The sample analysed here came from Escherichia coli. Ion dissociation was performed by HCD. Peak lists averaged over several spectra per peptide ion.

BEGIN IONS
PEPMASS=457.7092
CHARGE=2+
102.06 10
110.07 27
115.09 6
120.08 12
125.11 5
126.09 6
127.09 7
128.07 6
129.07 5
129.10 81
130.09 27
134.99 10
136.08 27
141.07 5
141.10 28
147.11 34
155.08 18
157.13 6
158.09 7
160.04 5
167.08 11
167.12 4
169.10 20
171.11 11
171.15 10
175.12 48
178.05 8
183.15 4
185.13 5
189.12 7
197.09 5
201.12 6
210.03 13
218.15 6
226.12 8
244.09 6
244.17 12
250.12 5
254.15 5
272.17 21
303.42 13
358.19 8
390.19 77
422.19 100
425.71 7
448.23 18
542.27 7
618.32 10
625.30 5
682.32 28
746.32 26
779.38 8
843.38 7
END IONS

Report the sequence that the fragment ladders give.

In neutral form, the 2+ precursor at m/z 457.7092 has a mass of 913.404 Da.

y ions, from the C-terminus, starting at water plus a proton (19.018):
y1 147.11: +128.09 = K
y ion 542.27: +395.16 = a gap, left open
y ion 746.32: +204.05 = maybe C + T, or G + M(+15.99); order not shown
y ion 843.38: +97.06 = P
End of the y ladder to MH+: 71.03 = A

The b-ion series, read from the N-terminus, with a start of 1.007 (one proton):
b2 169.10: +168.09 = maybe A + P; order not shown
b3 226.12: +57.02 = G

Joining the ladders at b 226.12 and y 542.27: 147.03 = M(+15.99)

That gives APGM[+15.9949]<395.16>K; these steps do not settle the rest.

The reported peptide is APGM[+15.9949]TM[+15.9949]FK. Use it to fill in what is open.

Gap 395.16 -> TM[+15.9949]F (395.151)
The whole peptide comes to 913.404 Da, against 913.404 measured.

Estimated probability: 99%
Ions assigned: 147.11 [y1]; 542.27 [y4]; 746.32 [y6]; 843.38 [y7]; 422.19 [y7^2]; 169.10 [b2]; 226.12 [b3]; 129.10 [y1-H2O]; 130.09 [y1-NH3]; 625.30 [y5-CH4SO]; 682.32 [y6-CH4SO]; 779.38 [y7-CH4SO]; 390.19 [y7-CH4SO^2]; 141.10 [a2]; 425.71 [parent-CH4SO^2]; 120.08 [Imm-F]